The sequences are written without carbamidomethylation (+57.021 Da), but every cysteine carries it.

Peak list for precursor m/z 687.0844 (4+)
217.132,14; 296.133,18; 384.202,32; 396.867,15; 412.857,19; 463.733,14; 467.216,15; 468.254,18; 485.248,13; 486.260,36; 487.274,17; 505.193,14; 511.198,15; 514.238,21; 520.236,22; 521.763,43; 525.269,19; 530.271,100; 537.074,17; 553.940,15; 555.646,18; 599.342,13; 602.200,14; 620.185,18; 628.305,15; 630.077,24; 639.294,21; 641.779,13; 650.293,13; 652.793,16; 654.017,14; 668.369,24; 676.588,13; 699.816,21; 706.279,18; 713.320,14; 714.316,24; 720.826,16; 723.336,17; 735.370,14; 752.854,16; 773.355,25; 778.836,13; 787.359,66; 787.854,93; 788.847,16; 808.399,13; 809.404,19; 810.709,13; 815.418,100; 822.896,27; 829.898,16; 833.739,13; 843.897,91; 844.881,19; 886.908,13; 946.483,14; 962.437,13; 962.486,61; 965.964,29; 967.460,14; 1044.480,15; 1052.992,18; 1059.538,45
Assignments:
486.260 → y4
599.342 → y5 +L
815.418 → y7 +ES
962.486 → y8 +F
1059.538 → y9 +P
530.271 → y9 2+
833.739 → y20 3+
384.202 → b3 +FVH
713.320 → b6 +EAE
787.359 → b12 2+
843.897 → b13 2+ +I
965.964 → b15 2+ +PF
468.254 → y4-H2O
668.369 → y6-H2O
521.763 → y9-NH3 2+
714.316 → b11-NH3 2+
778.836 → b12-NH3 2+
787.854 → b12 2+ isotope
Match: FVHEAEK[Carbamyl]FRPCEIPFESLTTHK - very weak, 30%

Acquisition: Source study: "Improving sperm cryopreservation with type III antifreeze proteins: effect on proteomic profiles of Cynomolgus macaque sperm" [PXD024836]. Recorded for this sample: organism: Macaca fascicularis; material: sperm. Cleavage enzyme: trypsin. The experiment used timsTOF Pro as its mass spectrometer.